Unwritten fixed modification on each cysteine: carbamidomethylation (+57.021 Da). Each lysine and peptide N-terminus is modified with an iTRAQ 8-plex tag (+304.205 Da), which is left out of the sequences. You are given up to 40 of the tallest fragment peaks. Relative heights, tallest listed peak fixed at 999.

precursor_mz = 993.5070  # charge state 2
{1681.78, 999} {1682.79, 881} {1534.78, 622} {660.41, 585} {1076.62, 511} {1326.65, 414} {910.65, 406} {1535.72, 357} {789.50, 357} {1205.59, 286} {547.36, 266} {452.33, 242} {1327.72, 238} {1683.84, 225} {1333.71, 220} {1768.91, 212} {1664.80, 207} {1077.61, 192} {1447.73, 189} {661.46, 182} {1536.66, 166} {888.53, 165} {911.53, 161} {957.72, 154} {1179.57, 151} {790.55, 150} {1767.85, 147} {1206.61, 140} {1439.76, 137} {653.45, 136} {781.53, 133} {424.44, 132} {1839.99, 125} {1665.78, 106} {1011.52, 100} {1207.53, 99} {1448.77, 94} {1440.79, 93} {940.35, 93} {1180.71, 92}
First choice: FSNQETSVEIGESVR 99%
Modified residues: only the fixed ones
Chemical formula: C77[13C]7H136N23[15N]O31
Calculated mass: 1985.0009 Da
Mass error: -0.7 ppm
Matched intensity: 66%
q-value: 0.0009
Protein: Ribose-phosphate pyrophosphokinase 2 (Prps2, P09330)
Residues: 35-49
Neutral mass: 1984.999 Da
Order not fixed by the main ion series: G11-R15
Annotated peaks: {"y14": 1534.78, "y6": 660.41, "y10": 1076.62, "b9": 1326.65, "b5": 910.65, "y14 iso1": 1535.72, "y7": 789.50, "y11": 1205.59, "y5": 547.36, "b1": 452.33, "b9 iso1": 1327.72, "y12": 1333.71, "y10 iso1": 1077.61, "y13": 1447.73, "y6 iso1": 661.46, "y8": 888.53, "b5 iso1": 911.53, "b8-H2O": 1179.57, "y7 iso1": 790.55, "y11 iso1": 1206.61, "b10": 1439.76, "b3": 653.45, "b4": 781.53, "a1": 424.44, "b6": 1011.52, "y13 iso1": 1448.77, "b10 iso1": 1440.79, "b8-H2O iso1": 1180.71}

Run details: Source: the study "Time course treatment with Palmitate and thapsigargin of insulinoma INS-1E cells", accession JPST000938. Organism(s): Rattus rattus. Digestion of the proteins employed trypsin. The fragmentation method was CID, and the measurements were made on LTQ Orbitrap Velos. Expect fragment mass errors of up to 0.5 m/z.